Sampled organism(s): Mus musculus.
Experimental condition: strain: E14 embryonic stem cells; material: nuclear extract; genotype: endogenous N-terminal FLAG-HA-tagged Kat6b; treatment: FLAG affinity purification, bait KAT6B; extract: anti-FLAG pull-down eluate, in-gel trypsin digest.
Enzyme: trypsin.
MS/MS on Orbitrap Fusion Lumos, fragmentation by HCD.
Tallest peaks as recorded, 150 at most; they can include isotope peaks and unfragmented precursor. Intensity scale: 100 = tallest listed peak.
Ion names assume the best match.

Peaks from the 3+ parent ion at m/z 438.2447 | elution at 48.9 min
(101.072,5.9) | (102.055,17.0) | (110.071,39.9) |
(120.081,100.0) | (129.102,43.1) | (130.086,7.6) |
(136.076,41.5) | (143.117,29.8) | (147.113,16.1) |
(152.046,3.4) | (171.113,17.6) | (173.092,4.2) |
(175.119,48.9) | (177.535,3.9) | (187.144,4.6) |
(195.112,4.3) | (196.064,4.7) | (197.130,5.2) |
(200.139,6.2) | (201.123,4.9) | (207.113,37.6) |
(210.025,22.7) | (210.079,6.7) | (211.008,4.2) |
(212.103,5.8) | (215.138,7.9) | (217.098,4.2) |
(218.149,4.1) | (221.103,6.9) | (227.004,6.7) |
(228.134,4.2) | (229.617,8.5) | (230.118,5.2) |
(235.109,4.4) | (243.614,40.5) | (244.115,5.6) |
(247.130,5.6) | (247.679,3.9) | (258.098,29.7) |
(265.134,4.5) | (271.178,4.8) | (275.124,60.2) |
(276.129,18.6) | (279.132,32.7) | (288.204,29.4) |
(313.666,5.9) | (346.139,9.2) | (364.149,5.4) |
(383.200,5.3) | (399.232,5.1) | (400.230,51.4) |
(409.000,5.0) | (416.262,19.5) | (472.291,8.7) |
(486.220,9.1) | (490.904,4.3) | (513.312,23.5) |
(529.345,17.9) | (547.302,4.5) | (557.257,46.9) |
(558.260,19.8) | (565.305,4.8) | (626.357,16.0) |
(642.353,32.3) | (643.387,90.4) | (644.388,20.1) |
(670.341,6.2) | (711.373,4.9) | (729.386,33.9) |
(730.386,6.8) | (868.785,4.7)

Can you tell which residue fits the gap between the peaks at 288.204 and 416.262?
That is a gap of 128.058, so it matches glutamine (Q) (residue mass 128.059).

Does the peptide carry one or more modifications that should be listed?
No, there is none to report.

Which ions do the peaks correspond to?
175.119 (y(1)+ +R), 288.204 (y(2)+ +L), 416.262 (y(3)+ +Q), 529.345 (y(4)+ +L), 643.387 (y(5)+ +N), 275.124 (b(2)+ +HH), 486.220 (b(4)+ +PN), 243.614 (b(4)++), 557.257 (b(5)+ +A), 279.132 (b(5)++), 670.341 (b(6)+ +L), 271.178 (y(2)-NH3+), 399.232 (y(3)-NH3+), 626.357 (y(5)-NH3+), 247.130 (a(2)+), 200.139 (int(LN-CO)), 212.103 (int(PN)), 228.134 (int(LN)), 101.072 (imm(Q)), 110.071 (imm(H)), 244.115 (b(4)++ isotope), 276.129 (b(2)+ isotope), 558.260 (b(5)+ isotope), 644.388 (y(5)+ isotope)

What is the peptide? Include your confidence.
HHPNALNLQLR
Reliability: almost certain
Apparently also in the isolation window: FSEIPQR, 2+, precursor 438.73. Ions: 235.109 (b(2)+), 364.149 (b(3)+), 400.230 (y(3)+), 513.312 (y(4)+), 642.353 (y(5)+), 729.386 (y(6)+)